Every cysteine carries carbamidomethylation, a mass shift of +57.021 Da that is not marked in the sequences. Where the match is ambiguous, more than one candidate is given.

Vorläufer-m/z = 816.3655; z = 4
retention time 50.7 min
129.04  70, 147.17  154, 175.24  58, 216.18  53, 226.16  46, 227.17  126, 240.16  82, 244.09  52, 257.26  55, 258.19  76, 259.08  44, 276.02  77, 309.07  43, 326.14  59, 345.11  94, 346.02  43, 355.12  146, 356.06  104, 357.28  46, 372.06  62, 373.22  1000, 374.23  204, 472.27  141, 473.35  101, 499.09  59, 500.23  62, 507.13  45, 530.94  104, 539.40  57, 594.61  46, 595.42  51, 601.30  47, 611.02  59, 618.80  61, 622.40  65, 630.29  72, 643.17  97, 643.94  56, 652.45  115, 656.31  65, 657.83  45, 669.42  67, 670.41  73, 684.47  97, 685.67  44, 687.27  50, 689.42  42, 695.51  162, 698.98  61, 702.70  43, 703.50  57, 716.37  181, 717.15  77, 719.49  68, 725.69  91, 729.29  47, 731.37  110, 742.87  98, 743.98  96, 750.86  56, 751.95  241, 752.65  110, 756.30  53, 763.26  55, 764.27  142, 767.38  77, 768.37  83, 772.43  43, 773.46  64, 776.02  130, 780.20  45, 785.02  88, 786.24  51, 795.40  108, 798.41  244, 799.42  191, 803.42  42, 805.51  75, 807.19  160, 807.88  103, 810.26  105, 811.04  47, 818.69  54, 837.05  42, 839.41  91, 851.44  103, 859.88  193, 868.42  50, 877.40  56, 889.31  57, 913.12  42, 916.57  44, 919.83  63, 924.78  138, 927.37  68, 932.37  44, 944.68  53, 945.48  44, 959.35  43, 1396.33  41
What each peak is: 147.17 -> y1 +K, 276.02 -> y2 +E, 373.22 -> y3 +P, 472.27 -> y4 +V, 601.30 -> y5 +E, 729.29 -> y6 +Q, 916.57 -> y16^2+, 656.31 -> b5, 803.42 -> b6 +M(+15.99), 932.37 -> b7 +E, 716.37 -> b11^2+, 751.95 -> b12^2+ +A, 795.40 -> b13^2+ +S, 859.88 -> b14^2+ +E, 924.78 -> b15^2+ +E, 731.37 -> b18^3+ +NND, 1396.33 -> b23^2+, 258.19 -> y2-18, 355.12 -> y3-18, 798.41 -> y7-18, 257.26 -> a2, 530.94 -> b8^2+ or b13^3+, 374.23 -> y3 M+1
Assignment: RKELEM(+15.99)EQQNEASEENNDQQSQEVPEK
Estimated confidence: very high
Formula: C129H208N40O57S
Calculated mass: 3261.4328 Da
Matched intensity: 39%
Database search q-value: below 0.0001
Measured neutral mass: 3261.433 Da
Order taken from the database: R1-E5, Q8-E11, N16-D18, Q19-S21

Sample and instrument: Cleaved with trypsin. Peptides were fragmented with HCD. The fragment scans are low resolution (about ±0.5 m/z).